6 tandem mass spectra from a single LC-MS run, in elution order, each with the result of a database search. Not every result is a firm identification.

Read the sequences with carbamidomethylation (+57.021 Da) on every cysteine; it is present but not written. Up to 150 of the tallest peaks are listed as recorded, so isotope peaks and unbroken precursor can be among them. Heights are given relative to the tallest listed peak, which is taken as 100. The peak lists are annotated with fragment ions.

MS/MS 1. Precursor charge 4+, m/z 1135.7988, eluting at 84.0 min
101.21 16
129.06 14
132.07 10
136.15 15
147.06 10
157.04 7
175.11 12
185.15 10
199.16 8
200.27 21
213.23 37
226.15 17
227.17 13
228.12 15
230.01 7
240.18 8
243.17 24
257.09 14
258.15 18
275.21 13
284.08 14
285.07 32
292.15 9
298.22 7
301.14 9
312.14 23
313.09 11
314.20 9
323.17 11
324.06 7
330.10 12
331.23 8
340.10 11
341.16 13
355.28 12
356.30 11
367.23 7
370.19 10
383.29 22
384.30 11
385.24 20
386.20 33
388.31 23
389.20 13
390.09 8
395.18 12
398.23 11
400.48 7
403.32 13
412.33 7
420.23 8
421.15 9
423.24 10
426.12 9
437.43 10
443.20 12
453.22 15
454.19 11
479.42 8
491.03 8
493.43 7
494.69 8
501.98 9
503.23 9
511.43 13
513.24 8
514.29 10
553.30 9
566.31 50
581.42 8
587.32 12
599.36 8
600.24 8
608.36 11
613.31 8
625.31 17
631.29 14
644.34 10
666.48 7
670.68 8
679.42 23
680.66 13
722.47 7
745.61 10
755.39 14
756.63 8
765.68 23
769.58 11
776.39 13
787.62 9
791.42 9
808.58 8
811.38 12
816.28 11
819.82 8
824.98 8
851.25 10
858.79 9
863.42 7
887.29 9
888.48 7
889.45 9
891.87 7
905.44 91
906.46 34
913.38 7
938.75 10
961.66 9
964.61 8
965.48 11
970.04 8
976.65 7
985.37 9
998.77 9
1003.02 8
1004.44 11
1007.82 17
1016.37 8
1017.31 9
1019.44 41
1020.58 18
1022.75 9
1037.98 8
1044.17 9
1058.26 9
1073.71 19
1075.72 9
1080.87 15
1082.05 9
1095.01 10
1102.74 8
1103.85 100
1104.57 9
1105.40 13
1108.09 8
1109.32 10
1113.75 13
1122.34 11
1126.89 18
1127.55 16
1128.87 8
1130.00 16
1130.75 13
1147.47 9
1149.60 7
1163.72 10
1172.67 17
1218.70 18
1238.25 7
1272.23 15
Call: no confident match
Precursor neutral mass: 4539.166 Da

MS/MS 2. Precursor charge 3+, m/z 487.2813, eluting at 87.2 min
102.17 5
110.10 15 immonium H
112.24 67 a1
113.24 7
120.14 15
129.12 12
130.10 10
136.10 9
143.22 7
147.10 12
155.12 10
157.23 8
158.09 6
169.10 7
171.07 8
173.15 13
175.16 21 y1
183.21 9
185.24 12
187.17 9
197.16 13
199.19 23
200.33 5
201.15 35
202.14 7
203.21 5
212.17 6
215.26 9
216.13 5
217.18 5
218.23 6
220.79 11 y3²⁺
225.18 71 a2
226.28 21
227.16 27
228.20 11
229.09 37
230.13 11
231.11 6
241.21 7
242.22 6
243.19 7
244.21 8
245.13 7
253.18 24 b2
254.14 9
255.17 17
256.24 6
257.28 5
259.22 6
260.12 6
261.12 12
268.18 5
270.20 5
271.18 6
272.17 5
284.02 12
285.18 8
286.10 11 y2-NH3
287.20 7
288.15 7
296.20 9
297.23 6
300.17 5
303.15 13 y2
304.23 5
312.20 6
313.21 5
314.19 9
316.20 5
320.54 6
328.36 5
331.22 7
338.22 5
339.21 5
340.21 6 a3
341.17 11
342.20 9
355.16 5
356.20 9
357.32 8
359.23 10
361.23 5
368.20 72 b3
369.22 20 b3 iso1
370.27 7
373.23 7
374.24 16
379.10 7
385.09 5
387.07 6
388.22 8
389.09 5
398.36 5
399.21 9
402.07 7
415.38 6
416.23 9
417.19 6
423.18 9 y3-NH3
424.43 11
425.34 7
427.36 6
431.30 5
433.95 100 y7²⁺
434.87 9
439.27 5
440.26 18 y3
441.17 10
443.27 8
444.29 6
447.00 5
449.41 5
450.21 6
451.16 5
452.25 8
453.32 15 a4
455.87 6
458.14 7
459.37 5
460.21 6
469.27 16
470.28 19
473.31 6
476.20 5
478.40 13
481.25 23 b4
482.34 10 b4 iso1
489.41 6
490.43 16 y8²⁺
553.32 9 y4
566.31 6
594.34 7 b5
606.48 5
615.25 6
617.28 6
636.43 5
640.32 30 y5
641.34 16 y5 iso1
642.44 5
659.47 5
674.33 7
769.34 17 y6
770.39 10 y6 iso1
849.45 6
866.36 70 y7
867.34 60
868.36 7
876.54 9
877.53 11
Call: (+26.02)-ILDIIPESLHQR
P(correct): 0.85
Matched intensity: 38%; Bonds covered: 10 of 11; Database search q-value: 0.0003; Precursor neutral mass: 1458.822 Da

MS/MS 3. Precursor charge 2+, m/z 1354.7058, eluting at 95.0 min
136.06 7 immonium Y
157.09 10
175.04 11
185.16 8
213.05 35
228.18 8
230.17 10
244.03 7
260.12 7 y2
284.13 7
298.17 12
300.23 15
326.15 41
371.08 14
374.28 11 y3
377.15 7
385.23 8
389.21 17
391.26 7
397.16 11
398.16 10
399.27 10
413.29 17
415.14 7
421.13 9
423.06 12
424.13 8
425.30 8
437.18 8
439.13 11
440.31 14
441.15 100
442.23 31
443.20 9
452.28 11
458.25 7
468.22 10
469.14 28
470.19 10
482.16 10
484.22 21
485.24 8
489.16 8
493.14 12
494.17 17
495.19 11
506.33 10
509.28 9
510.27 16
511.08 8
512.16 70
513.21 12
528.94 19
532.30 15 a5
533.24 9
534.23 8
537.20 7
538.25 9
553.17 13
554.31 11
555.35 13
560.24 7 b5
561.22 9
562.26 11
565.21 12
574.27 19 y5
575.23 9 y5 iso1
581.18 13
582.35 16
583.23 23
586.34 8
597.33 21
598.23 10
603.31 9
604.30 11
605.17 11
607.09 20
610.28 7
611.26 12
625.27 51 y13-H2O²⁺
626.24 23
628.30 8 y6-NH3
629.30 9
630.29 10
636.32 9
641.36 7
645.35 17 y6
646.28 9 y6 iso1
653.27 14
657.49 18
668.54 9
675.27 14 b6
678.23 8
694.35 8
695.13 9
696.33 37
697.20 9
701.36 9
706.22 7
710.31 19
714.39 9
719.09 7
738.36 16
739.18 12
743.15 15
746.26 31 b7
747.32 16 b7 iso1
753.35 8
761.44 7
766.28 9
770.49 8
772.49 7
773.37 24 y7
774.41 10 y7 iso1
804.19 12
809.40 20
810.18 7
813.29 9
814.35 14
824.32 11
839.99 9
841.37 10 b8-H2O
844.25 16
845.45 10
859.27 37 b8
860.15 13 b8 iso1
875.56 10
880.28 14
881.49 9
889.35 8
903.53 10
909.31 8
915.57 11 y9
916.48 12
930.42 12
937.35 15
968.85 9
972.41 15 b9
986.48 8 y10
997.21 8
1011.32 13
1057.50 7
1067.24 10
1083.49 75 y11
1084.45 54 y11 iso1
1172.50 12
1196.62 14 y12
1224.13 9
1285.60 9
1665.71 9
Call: AYPDLDAIIAPDANALPAAAQAAENLK with an M+1 precursor
P(correct): 0.90
Matched intensity: 23%; Bonds covered: 14 of 26; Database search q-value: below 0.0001; Precursor neutral mass: 2707.397 Da (M+1 peak)

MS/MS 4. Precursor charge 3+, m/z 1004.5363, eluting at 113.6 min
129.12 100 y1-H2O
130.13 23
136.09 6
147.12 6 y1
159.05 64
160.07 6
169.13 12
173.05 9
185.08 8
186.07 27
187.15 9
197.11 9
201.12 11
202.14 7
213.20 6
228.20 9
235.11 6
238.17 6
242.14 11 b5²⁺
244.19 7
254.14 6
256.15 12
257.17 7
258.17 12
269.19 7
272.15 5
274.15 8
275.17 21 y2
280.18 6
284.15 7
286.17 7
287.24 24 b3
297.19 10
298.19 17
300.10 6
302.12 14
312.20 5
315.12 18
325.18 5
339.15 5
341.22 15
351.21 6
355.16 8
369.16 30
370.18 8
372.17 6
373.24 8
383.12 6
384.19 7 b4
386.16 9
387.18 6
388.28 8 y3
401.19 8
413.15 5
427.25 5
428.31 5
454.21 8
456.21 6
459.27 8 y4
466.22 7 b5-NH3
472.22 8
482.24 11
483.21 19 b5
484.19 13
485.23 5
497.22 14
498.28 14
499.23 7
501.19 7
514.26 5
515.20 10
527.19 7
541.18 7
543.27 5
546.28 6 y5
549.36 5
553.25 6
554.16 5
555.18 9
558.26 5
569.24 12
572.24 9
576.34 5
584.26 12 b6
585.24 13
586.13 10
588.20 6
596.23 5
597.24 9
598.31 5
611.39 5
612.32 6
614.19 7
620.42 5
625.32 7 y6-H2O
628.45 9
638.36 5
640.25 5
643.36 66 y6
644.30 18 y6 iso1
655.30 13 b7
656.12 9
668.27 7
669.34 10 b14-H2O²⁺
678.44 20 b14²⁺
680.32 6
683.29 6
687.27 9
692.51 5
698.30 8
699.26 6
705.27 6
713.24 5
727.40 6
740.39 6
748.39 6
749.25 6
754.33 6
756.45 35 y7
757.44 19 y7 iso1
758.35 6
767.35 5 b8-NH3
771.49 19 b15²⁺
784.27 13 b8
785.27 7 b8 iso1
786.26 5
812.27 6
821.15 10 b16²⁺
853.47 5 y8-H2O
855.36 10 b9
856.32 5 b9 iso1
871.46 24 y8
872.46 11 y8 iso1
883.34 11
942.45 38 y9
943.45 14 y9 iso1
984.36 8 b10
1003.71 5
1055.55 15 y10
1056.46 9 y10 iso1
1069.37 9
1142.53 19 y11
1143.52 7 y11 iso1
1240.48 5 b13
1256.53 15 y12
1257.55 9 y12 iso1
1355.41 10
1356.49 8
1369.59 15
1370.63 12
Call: TGKPVTAEAENAADWVLNSLADLPSAIKK with an M+2 precursor
P(correct): 0.90
Also possible: TGKPVTAEAENAADWVLN(+0.98)SLADLPSAIKK with an M+1 precursor - 0.10
The 1 Da shift has two readings: isotope or deamidation.
Matched intensity: 41%; Bonds covered: 24 of 28; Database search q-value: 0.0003; Precursor neutral mass: 3010.587 Da (M+2 peak)

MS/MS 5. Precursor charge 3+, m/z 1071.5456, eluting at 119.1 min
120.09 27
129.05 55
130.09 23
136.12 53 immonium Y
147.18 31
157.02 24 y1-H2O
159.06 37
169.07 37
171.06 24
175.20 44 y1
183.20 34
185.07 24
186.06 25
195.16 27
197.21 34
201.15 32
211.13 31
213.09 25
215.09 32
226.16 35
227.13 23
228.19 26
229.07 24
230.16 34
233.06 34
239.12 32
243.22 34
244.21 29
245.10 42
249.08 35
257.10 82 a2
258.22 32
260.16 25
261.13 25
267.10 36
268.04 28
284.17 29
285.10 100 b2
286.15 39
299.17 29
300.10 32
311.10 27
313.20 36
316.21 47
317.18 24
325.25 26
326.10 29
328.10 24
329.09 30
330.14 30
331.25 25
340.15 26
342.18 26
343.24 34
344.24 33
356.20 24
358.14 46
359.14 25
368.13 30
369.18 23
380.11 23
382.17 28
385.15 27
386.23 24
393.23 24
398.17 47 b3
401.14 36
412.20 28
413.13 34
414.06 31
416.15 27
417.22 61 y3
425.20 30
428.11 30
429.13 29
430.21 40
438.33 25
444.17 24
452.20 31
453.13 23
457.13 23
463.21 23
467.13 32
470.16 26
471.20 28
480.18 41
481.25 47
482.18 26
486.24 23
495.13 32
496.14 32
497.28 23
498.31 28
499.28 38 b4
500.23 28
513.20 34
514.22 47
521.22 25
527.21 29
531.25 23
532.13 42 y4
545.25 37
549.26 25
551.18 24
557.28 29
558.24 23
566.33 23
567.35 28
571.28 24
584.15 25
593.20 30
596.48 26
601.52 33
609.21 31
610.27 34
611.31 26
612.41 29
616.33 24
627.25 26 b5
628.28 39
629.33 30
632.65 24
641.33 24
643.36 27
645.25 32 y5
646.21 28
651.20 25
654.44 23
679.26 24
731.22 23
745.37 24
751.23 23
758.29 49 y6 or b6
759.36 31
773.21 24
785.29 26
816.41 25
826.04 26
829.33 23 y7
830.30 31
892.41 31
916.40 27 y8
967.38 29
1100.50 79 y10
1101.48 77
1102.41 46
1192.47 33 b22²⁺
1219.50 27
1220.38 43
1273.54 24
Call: (+42.01)-ELLTQMGQLYGHVADELATPSSAILDIER
P(correct): 0.90
Matched intensity: 16%; Bonds covered: 11 of 28; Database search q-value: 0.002; Precursor neutral mass: 3211.615 Da

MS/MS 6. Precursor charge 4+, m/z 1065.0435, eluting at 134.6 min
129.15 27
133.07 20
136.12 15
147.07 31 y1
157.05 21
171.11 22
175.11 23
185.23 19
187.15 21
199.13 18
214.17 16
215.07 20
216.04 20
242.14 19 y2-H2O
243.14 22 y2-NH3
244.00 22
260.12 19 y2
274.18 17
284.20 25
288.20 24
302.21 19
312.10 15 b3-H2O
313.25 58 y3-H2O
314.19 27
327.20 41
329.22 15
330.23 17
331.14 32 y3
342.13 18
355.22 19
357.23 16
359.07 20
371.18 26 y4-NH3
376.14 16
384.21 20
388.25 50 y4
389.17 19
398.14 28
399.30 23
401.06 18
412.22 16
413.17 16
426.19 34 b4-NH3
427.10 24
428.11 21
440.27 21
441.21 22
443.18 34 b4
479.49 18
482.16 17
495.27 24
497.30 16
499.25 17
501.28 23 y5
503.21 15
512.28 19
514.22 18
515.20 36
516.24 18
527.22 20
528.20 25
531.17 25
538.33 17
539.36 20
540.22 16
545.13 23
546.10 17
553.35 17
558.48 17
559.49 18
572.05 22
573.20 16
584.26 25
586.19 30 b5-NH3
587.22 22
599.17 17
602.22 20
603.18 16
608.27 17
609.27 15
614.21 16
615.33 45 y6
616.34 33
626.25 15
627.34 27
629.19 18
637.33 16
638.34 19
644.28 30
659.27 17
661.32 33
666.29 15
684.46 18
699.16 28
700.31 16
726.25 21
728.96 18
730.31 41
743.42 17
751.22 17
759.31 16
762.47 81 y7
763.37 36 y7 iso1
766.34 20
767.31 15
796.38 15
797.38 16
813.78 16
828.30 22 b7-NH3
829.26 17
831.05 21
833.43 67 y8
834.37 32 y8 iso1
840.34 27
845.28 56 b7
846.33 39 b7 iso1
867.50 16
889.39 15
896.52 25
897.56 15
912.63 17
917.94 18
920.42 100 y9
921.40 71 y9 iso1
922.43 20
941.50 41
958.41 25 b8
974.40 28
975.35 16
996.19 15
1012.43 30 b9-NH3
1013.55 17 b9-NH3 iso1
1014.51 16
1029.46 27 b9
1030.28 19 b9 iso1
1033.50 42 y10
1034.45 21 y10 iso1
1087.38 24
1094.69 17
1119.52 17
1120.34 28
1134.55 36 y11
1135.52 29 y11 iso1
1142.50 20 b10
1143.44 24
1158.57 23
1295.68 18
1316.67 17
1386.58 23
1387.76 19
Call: QSNLCLEIALPTKPLNDVNDEN(+0.98)GEIALCTLSAFNLGAIK
P(correct): 0.65
Also possible: QSNLCLEIALPTKPLNDVN(+0.98)DENGEIALCTLSAFNLGAIK - 0.15; QSNLCLEIALPTKPLN(+0.98)DVNDENGEIALCTLSAFNLGAIK - 0.10
Same sequence; the site is what is uncertain.
Precursor neutral mass: 4256.145 Da

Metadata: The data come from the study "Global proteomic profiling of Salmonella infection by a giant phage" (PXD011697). The sample was sourced from Salmonella phage SPN3US. Sample details: material: cells; medium: M9CA medium with glucose. The protease here was trypsin. Instrument = Orbitrap Fusion Lumos. Fragment tolerance: 0.5 m/z.